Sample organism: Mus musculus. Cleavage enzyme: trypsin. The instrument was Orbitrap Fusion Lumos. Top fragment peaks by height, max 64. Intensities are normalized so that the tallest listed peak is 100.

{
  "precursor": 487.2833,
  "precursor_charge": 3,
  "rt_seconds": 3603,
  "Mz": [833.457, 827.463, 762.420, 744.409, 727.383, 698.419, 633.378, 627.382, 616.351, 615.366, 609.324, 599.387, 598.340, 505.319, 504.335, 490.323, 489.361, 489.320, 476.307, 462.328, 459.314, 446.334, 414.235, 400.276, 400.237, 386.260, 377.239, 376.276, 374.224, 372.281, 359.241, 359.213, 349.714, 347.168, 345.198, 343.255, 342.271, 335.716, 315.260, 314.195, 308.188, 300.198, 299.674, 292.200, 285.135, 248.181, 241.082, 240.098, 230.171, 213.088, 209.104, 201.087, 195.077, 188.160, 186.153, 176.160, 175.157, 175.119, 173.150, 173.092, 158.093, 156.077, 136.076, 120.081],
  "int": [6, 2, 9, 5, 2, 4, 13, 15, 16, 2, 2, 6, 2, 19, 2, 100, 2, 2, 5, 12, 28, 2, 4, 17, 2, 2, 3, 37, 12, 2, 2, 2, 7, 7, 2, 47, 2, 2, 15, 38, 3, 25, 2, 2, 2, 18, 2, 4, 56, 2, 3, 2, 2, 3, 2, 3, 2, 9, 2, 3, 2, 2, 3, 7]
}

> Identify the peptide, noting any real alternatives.
(tmt)-LFHAEQEK(tmt) - confident

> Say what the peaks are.
120.08: imm(F)
173.09: internal AE-CO
201.09: internal AE
209.10: internal HA
230.17: whole tag
285.14: internal FH
308.19: y3-H2O²⁺
314.20: b3²⁺
315.26: a1
343.26: b1
349.71: b4²⁺
376.28: y1
414.24: b5²⁺
462.33: a2
490.32: b2
505.32: y2
599.39: a3
615.37: y3-H2O
616.35: y3-NH3
627.38: b3
633.38: y3
698.42: b4
744.41: y4-H2O
762.42: y4
827.46: b5
833.46: y5

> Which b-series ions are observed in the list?
b1, b2, b3, b4 and b5.

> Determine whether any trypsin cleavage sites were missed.
There are none.

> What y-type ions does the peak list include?
y1, y2, y3, y4 and y5.

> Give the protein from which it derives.
Inositol 1,4,5-trisphosphate-gated calcium channel ITPR1 (Itpr1, P11881), residues 242 to 249; number of other genes with the same peptide: 2.